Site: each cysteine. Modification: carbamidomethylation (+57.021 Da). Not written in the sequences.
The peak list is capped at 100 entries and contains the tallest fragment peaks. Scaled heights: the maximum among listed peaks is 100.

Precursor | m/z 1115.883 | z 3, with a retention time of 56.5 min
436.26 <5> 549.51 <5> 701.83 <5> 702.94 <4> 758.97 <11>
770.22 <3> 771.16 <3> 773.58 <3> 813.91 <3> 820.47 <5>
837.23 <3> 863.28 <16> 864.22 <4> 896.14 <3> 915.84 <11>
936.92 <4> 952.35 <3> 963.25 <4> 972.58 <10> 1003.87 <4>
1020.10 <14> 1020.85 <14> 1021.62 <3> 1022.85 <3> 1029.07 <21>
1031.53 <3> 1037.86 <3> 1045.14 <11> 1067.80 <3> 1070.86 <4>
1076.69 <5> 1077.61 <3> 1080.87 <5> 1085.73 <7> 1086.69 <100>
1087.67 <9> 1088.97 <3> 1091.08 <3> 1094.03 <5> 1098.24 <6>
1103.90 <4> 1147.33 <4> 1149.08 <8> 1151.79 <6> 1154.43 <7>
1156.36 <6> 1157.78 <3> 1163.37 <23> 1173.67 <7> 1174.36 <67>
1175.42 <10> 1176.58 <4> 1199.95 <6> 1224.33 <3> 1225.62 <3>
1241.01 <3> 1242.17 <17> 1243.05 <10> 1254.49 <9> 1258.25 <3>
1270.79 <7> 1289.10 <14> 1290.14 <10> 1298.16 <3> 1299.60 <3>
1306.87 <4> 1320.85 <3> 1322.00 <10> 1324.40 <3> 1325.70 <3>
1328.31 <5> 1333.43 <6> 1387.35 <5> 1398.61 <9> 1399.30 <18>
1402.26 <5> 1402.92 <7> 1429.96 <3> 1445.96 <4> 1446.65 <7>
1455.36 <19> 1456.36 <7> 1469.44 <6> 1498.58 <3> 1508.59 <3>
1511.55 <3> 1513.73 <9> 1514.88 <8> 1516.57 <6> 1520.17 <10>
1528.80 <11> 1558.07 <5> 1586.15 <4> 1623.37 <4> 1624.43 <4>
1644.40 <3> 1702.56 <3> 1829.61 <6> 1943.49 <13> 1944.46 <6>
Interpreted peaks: 758.97 y15^2, 863.28 b8, 864.22 b8 iso1, 915.84 y17^2, 972.58 b17^2, 1020.85 b18^2, 1029.07 y19^2, 1086.69 y20^2, 1156.36 b11-H2O, 1163.37 b21^2, 1174.36 b11, 1175.42 b11 iso1, 1242.17 y23^2, 1254.49 b23-H2O^2, 1289.10 b12, 1290.14 b12 iso1, 1306.87 b24^2, 1322.00 y24^2, 1399.30 b26^2, 1455.36 b27^2, 1513.73 y28^2, 1516.57 y15, 1520.17 b28-H2O^2, 1528.80 b28^2, 1586.15 b30^2, 1829.61 b16, 1943.49 b17, 1944.46 b17 iso1
Candidate peptides: {"FTAPASQCPTIDPEWQNPEGVSLSAILFGGR": "confident"}
Modified residues: only the fixed ones; Calculated mass: 3344.6136 Da; Explained intensity: 58%; Cleavages seen: 15 of 30

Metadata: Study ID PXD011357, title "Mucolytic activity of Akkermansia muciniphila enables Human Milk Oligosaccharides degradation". Taxonomy: Akkermansia muciniphila ATCC BAA-835. The study asks whether Akkermansia muciniphila can grow on human milk and degrade human milk oligosaccharides using its mucin-degrading enzymes. Label-free proteomics compared cells grown in basal medium with purified mucin (15 h) against cells grown with 10% human milk (48 h), with 4 biological replicates each and each gel lane cut into three slices. The sample: strain: Muc T (ATCC BAA-835); material: cells; genotype: wild type; medium: basal medium with 0.5% purified mucin; time: 15 h. Protease: trypsin. Fragmentation was carried out by CID, with LTQ Orbitrap as the instrument. Low-resolution MS/MS; allow 0.5 m/z on fragment masses.